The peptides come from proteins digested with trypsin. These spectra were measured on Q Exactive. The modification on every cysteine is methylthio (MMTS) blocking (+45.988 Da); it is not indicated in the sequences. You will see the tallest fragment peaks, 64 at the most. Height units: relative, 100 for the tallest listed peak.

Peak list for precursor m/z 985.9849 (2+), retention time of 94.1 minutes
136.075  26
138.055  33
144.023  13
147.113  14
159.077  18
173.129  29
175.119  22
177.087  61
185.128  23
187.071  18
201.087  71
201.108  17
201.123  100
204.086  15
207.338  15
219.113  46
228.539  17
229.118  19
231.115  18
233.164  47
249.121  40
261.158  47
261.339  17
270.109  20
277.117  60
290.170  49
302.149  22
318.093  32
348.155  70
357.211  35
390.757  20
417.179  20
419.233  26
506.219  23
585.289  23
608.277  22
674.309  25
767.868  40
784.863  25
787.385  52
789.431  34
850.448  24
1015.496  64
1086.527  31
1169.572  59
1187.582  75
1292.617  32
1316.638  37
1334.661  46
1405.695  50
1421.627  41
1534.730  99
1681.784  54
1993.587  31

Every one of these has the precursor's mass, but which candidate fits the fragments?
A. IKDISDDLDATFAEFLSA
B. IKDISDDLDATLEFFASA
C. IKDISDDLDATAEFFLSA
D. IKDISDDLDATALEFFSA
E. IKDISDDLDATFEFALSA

Candidate A. The b and y ions that match come to 12 for A, 6 for B, 10 for C, 6 for D and 9 for E.

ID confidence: very strong, 99%
Peaks accounted for: 159.077 = y2-H2O, 173.129 = int. IS-CO, 177.087 = y2, 187.071 = int. DA, 201.087 = int. AE, 201.123 = int. IS, 219.113 = int. FA, 229.118 = int. DI, 231.115 = int. TF-H2O, 233.164 = int. FL-CO, 249.121 = int. TF, 261.158 = int. FL, 277.117 = int. EF, 290.170 = y3, 318.093 = int. SDD, 348.155 = int. FAE, 357.211 = b3, 419.233 = y4-H2O, 585.289 = b11-H2O(2+), 767.868 = b14(2+), 787.385 = b7, 1015.496 = b9, 1086.527 = b10, 1169.572 = b11-H2O, 1187.582 = b11, 1316.638 = b12-H2O, 1334.661 = b12, 1405.695 = b13, 1534.730 = b14, 1681.784 = b15